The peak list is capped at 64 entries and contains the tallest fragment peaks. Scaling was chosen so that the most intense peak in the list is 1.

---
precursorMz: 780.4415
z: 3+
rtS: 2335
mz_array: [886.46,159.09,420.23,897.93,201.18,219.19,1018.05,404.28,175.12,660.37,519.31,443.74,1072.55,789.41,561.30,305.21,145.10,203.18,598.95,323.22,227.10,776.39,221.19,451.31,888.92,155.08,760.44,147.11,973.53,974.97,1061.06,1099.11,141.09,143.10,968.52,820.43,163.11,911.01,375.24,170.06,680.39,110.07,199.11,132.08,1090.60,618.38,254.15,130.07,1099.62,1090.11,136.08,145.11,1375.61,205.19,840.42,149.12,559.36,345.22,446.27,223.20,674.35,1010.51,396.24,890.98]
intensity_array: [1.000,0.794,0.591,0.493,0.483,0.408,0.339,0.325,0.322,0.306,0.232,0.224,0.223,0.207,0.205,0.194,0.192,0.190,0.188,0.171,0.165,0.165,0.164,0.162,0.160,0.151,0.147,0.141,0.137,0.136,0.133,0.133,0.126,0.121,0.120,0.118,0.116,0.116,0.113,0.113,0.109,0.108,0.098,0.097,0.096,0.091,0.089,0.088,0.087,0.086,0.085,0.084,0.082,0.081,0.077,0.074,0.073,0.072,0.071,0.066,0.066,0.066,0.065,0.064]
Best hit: [iTRAQ8plex]-VDVSN[Deamidated]NK[iTRAQ8plex]GEEVLATVR
How sure: 0.98
Error: +3.1 ppm
Explained intensity: 16%
Bonds covered: 9 of 15
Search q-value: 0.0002
Neutral mass: 2338.303 Da
Explained peaks: 404.28 is b1, 175.12 is y1, 519.31 is b2, 760.44 is y11++, 973.53 is y9, 968.52 is y15++, 820.43 is b5, 911.01 is y14++, 375.24 is y3, 618.38 is b3, 559.36 is y5, 446.27 is y4, 890.98 is b11++

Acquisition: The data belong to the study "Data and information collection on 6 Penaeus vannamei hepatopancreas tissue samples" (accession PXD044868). Biological source: Penaeus vannamei. Sample details: material: hepatopancreas; treatment: white spot syndrome virus infection; time: 12 h post infection. Digestion of the proteins employed trypsin. The experiment used Q Exactive HF as its mass spectrometer.